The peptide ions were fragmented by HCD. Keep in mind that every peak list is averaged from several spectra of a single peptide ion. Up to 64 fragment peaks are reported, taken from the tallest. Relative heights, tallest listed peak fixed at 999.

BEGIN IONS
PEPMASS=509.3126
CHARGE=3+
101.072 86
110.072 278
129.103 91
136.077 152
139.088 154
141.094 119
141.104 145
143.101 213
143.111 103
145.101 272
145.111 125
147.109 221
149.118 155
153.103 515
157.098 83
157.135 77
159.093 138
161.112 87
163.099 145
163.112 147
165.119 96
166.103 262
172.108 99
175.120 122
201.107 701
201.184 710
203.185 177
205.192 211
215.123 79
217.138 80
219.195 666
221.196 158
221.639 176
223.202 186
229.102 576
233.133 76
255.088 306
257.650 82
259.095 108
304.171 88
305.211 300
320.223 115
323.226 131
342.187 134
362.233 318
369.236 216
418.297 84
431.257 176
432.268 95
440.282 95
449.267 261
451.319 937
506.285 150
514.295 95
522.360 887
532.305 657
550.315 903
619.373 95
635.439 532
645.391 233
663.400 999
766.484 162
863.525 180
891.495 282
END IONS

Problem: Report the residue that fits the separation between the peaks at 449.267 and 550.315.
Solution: Observed 101.048, residue mass 101.048, matched to threonine (T).

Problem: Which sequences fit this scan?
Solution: [iTRAQ8plex]-GSTLPMLAK[iTRAQ8plex] - confident

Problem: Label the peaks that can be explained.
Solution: 663.400 [b4], 451.319 [y1], 550.315 [b3], 522.360 [y2], 201.107 [internal PM-CO], 532.305 [b3-H2O], 229.102 [internal PM], 635.439 [y3], 362.233 [b1], 305.211 [intact tag], 891.495 [b6], 449.267 [b2], 645.391 [b4-H2O], 863.525 [y5], 431.257 [b2-H2O], 766.484 [y4], 342.187 [internal LPM], 432.268 [y5++]

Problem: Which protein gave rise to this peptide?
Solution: NAD-dependent dihydropyrimidine dehydrogenase subunit PreA (preA, P25889), residues 166 to 174.

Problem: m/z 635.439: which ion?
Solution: Ion: y3. m/z: 635.439. Corresponds to the last 3 residues (LAK), charge 1+.

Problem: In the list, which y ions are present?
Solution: y1, y2, y3, y4 and y5.